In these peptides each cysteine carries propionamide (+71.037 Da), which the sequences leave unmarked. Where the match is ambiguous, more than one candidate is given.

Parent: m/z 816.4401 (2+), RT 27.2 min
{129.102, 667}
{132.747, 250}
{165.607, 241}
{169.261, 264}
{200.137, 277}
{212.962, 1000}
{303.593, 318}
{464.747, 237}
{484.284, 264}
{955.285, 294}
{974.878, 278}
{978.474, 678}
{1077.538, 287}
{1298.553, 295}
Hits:
  AKGGGALVENTTTGLSR - possible
Peak identities: y9 (978.474), y10 (1077.538), b2 (200.137)

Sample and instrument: The sample derives from Bos taurus. The sample: strain: German Holstein; material: kidney cortex and medulla; medium: total mixed ration, 15% crude protein. Protein cleavage by trypsin. Acquired on Q Exactive HF.